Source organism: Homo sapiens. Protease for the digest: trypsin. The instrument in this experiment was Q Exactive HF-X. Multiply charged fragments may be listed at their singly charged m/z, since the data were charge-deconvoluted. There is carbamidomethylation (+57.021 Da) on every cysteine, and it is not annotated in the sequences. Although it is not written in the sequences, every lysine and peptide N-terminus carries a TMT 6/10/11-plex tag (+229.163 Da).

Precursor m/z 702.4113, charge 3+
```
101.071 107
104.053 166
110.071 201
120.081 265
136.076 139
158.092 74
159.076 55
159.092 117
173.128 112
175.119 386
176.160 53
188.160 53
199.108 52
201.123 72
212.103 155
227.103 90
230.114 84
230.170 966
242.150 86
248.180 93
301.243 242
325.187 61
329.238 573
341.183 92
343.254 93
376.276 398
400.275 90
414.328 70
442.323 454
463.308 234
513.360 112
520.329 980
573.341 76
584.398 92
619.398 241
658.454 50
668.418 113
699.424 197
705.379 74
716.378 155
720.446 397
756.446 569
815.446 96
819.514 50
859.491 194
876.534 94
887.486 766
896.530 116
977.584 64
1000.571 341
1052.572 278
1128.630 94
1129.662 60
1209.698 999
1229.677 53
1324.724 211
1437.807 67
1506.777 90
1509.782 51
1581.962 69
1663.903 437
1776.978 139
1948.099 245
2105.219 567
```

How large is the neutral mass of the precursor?
2104.212 Da, obtained as 3 × (m/z − 1.00728).

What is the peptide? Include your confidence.
VIPELN(+0.98)GKLTGMAFR - fairly high, 95%

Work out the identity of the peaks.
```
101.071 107 ?
104.053 166 imm M
110.071 201 ?
120.081 265 imm F
136.076 139 ?
158.092 74 y1-NH3
159.076 55 ?
159.092 117 ?
173.128 112 ?
175.119 386 y1
176.160 53 ?
188.160 53 ?
199.108 52 ?
201.123 72 ?
212.103 155 ?
227.103 90 ?
230.114 84 ?
230.170 966 tag ion
242.150 86 ?
248.180 93 ?
301.243 242 a1
325.187 61 ?
329.238 573 b1
341.183 92 ?
343.254 93 ?
376.276 398 ?
400.275 90 ?
414.328 70 a2
442.323 454 b2
463.308 234 ?
513.360 112 ?
520.329 980 ?
573.341 76 ?
584.398 92 ?
619.398 241 ?
658.454 50 ?
668.418 113 b4
699.424 197 ?
705.379 74 ?
716.378 155 ?
720.446 397 ?
756.446 569 ?
815.446 96 ?
819.514 50 ?
859.491 194 ?
876.534 94 ?
887.486 766 ?
896.530 116 b6
977.584 64 ?
1000.571 341 ?
1052.572 278 ?
1128.630 94 ?
1129.662 60 ?
1209.698 999 y9
1229.677 53 ?
1324.724 211 y10
1437.807 67 y11
1506.777 90 ?
1509.782 51 ?
1581.962 69 b11
1663.903 437 y13
1776.978 139 y14
1948.099 245 ?
2105.219 567 precursor
```
Likely also present: LGIADGMLQTGVTVGSK (3+), giving y1 376.276, b2 400.275, y2 463.308, b3 513.360, y3 520.329, b4 584.398, y4 619.398, b5 699.424, y5 720.446, b6 756.446, y6 819.514, y7 876.534, b7 887.486, y8 977.584, b8 1000.571, b9 1128.630, b10 1229.677